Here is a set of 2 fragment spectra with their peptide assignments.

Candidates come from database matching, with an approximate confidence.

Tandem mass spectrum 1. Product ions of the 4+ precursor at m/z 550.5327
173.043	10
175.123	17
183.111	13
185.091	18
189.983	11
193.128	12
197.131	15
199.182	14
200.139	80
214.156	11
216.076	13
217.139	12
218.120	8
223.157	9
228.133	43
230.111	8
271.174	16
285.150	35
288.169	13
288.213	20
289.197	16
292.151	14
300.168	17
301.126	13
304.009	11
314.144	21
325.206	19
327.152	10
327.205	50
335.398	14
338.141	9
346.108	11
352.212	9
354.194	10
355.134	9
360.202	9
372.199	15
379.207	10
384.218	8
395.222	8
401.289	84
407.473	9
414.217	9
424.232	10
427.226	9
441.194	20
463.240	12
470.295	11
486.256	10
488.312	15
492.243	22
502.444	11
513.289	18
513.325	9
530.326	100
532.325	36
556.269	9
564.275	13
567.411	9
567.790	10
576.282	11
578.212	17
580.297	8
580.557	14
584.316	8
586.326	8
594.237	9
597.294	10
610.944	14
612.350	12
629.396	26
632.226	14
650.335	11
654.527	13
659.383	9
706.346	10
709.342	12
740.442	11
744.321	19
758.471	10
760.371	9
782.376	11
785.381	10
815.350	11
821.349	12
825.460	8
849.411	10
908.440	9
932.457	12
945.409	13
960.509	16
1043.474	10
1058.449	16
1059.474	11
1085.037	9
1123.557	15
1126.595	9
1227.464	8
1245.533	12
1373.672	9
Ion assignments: {"y4": 530.33, "y3": 401.29, "a2": 200.14, "b3": 327.21, "b2": 228.13, "y5": 629.40, "internal-NAGA": 314.14, "b4": 513.29, "y8": 960.51, "y2-NH3": 271.17, "y9": 1123.56, "y6-H2O": 740.44, "internal-GALH": 379.21, "internal-LHY": 414.22}
Sequence: NLVWNAGALHYSDEVEIIR (90%)
Modified residues: none; Explained intensity: 32%; Backbone bonds with an ion: 8 of 18; Source protein: Collagen alpha-1(VI) chain (Col6a1, Q04857); Precursor neutral mass: 2198.102 Da

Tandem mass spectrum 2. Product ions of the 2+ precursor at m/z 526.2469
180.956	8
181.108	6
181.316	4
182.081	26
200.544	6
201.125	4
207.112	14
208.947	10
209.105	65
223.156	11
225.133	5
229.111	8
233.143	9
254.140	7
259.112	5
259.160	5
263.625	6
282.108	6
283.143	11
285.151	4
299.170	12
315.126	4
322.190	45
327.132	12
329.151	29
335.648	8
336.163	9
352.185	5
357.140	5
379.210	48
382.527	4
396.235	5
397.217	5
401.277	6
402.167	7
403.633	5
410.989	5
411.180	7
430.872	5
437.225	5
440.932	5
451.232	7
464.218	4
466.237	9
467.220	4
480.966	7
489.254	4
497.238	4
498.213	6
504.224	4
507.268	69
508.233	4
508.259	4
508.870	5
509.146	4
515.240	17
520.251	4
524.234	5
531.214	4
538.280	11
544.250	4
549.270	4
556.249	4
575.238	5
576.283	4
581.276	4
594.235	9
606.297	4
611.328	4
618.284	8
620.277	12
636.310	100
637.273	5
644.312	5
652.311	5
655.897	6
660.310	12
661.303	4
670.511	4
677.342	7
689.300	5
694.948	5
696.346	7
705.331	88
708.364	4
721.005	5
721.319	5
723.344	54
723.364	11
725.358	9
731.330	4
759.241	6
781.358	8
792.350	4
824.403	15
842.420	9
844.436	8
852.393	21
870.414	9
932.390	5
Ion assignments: {"y5": 636.31, "y6-H2O": 705.33, "y6": 723.34, "b4": 329.15, "y7": 852.39, "b7": 689.30, "y4": 549.27}
Sequence: AAGESSWSTR (90%)
Modified residues: none; Explained intensity: 27%; Backbone bonds with an ion: 5 of 9; Source protein: KN motif and ankyrin repeat domain-containing protein 4 (Kank4, Q6P9J5); Precursor neutral mass: 1050.479 Da

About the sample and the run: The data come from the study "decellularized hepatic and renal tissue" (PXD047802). The sample material stems from Mus musculus. Enzyme: trypsin. The instrument in this experiment was impact II.